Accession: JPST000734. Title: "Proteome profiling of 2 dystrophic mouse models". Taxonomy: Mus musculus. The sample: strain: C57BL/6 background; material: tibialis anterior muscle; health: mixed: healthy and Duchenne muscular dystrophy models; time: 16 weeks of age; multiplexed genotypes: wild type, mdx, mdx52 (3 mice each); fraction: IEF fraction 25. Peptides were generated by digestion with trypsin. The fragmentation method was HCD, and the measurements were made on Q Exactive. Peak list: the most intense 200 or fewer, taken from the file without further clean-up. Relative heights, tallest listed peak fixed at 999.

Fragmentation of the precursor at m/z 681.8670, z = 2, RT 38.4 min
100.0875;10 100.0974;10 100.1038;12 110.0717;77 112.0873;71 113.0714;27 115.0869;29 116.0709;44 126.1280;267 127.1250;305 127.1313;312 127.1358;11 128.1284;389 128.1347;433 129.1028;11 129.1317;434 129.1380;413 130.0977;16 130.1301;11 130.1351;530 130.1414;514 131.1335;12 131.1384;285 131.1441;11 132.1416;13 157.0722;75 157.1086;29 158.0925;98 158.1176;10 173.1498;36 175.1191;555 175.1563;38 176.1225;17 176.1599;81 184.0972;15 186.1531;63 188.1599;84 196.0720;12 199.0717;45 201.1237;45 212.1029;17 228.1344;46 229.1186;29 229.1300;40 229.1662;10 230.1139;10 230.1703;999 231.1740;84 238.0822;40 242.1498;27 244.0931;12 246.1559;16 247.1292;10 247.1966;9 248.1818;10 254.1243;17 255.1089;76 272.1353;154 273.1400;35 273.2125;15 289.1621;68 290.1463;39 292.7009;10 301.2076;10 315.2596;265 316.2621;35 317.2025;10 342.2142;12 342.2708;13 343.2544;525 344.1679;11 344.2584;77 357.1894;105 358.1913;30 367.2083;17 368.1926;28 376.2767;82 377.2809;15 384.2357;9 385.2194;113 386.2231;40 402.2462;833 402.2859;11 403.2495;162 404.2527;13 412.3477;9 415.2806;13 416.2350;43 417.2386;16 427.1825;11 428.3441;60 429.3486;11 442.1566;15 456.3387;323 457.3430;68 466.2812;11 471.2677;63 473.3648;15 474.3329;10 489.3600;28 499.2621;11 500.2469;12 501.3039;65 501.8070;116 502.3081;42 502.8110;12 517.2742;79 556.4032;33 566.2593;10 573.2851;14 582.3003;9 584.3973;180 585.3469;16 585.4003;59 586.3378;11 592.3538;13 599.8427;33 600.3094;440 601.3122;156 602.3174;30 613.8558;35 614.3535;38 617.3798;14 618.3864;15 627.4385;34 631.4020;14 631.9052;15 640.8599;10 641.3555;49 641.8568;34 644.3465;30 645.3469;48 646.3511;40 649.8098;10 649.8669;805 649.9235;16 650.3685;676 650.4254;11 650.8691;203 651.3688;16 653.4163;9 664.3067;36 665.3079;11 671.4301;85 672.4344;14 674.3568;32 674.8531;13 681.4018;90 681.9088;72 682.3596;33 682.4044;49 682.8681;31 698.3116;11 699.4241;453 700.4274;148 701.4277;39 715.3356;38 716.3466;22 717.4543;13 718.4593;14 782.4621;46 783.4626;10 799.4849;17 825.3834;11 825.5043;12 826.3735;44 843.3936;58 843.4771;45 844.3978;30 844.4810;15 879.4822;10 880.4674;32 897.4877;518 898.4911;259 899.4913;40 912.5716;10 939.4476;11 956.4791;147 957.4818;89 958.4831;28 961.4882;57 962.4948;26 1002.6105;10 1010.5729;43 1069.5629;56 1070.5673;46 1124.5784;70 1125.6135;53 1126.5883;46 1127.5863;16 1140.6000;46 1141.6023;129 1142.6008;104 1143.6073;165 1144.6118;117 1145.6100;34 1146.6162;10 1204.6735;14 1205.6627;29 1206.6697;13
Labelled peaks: y1 = 175.1191 | y2 = 289.1621 | y3 = 402.2462 | y4 = 517.2742 | y5 = 664.3067 | b1 = 343.2544 | b2 = 456.3387 | b3 = 584.3973 | b4 = 699.4241 | b6 = 961.4882 | y1-H2O = 157.1086 | y1-NH3 = 158.0925 | y2-NH3 = 272.1353 | y3-H2O = 384.2357 | y3-NH3 = 385.2194 | y4-H2O = 499.2621 | y4-NH3 = 500.2469 | y5-CH4SO = 600.3094 | y6-CH4SO = 715.3356 | y7-CH4SO = 843.3936 | y8-CH4SO = 956.4791 | b5-CH4SO = 782.4621 | b6-CH4SO = 897.4877 | b7-CH4SO = 1010.5729 | a1 = 315.2596 | a2 = 428.3441 | a3 = 556.4032 | a4 = 671.4301 | p-CH4SO 2+ = 649.8669 | Imm-R-NH3 = 112.0873 | cleaved tag = 230.1703 | tag reporter = 126.1280 | tag reporter = 127.1250 | tag reporter = 127.1313 | tag reporter = 127.1358 | tag reporter = 128.1284 | tag reporter = 128.1347 | tag reporter = 129.1317 | tag reporter = 129.1380 | tag reporter = 130.1301 | tag reporter = 130.1351 | tag reporter = 130.1414 | tag reporter = 131.1335 | tag reporter = 131.1384 | tag reporter = 131.1441 | tag reporter 13C = 132.1416 | y1 13C = 176.1225 | cleaved tag 13C = 231.1740 | y2-NH3 13C = 273.1400 | a1 13C = 316.2621 | b1 13C = 344.2584 | y3-NH3 13C = 386.2231 | y3 13C = 403.2495 | y3 13C2 = 404.2527 | a2 13C = 429.3486 | b2 13C = 457.3430 | b3 13C = 585.4003 | y5-CH4SO 13C = 601.3122 | y5-CH4SO 13C2 = 602.3174 | p-CH4SO 2+ 13C = 650.3685 | p-CH4SO 2+ 13C2 = 650.8691 | p-CH4SO 2+ 13C3 = 651.3688 | y5 13C = 665.3079 | a4 13C = 672.4344 | b4 13C = 700.4274 | b4 13C2 = 701.4277 | b5-CH4SO 13C = 783.4626 | y7-CH4SO 13C = 844.3978 | b6-CH4SO 13C = 898.4911 | b6-CH4SO 13C2 = 899.4913 | y8-CH4SO 13C = 957.4818 | y8-CH4SO 13C2 = 958.4831 | b6 13C = 962.4948
What it could be:
1. [+229.1629]-LLQDM[+15.9949]DINR (confidence 0.99)
PTMs: a TMT 6/10/11-plex tag on the N-terminus and oxidation on M5
Monoisotopic mass: 1361.7176 Da
Explained intensity: 77%
Bond coverage: 8 of 8
Protein match: Lipopolysaccharide-responsive and beige-like anchor protein (Lrba, E9Q3Y4)
Protein positions: 1505-1513
Protein's organism: Mus musculus
Order not shown by the fragments: none